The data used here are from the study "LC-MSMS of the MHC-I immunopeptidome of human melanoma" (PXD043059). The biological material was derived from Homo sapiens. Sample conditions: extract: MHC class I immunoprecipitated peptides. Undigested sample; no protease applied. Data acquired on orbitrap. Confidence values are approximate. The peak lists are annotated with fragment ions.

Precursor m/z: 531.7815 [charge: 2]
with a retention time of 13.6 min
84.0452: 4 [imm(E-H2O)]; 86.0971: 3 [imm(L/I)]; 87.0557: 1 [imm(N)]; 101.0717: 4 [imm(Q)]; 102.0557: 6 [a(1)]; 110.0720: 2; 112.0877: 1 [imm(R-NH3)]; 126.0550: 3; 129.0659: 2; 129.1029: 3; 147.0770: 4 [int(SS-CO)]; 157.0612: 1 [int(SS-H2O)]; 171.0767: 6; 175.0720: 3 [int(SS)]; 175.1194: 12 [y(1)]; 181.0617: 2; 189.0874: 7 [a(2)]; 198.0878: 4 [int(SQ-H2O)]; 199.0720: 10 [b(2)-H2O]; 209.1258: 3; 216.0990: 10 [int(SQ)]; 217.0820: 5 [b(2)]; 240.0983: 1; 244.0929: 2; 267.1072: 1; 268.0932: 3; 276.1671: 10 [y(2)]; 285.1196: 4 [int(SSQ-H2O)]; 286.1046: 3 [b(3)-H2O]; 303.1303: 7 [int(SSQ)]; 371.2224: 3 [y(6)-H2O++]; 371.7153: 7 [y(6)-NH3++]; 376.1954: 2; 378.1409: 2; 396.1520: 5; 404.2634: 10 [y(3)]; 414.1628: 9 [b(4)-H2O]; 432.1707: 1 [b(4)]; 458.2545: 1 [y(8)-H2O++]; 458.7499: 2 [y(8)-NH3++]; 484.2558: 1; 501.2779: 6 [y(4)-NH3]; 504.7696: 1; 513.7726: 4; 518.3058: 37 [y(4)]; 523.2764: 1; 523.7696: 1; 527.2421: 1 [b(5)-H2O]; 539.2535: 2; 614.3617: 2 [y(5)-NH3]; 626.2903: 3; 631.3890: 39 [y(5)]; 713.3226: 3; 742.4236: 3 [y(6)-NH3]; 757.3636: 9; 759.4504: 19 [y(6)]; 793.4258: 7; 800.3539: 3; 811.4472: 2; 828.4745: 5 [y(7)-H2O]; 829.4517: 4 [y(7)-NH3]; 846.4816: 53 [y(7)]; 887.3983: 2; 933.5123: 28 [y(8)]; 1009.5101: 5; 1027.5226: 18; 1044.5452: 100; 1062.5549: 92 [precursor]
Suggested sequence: ESSQLNKTR, 99%
PTMs: none; Error: +1.8 ppm; Cleavages seen: 8 of 8; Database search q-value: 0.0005; Species: Homo sapiens; Measured neutral mass: 1061.548 Da; Order taken from the database: none